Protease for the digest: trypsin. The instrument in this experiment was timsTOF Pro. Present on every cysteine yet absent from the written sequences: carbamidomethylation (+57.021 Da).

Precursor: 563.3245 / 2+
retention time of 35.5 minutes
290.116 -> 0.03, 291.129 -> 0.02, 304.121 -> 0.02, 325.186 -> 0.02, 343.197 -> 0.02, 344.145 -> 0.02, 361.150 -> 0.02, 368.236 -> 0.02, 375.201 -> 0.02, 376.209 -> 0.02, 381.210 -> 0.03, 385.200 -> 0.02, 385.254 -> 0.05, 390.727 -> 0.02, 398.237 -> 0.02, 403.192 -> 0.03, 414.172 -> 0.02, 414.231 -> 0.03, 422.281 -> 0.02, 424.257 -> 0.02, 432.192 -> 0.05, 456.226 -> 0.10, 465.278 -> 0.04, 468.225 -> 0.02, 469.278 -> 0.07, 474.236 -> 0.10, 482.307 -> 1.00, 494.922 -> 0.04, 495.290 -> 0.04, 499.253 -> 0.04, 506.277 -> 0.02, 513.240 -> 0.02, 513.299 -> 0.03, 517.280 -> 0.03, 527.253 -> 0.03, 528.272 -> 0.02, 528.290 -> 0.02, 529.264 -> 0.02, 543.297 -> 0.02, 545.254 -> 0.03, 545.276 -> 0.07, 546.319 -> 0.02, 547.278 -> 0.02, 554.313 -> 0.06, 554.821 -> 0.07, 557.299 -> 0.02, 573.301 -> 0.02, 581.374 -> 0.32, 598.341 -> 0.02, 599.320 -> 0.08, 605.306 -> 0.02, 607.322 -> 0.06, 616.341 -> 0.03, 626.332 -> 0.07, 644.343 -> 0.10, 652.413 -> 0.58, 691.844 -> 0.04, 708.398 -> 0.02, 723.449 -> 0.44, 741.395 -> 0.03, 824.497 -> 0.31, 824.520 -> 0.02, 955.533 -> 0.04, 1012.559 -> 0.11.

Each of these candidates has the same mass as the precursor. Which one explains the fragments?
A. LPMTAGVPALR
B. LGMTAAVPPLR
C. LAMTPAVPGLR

Answer: B (LGMTAAVPPLR).

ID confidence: 99%
Fragment ions: 385.254 = y3 +PLR, 482.307 = y4 +P, 581.374 = y5 +V, 652.413 = y6 +A, 723.449 = y7 +A, 824.497 = y8 +T, 955.533 = y9 +M, 1012.559 = y10 +G, 474.236 = b5, 545.276 = b6 +A, 644.343 = b7 +V, 741.395 = b8 +P, 465.278 = y4-NH3, 456.226 = b5-H2O, 626.332 = b7-H2O, 517.280 = a6, 290.116 = GMT internal, 343.197 = TAAV internal, 361.150 = GMTA internal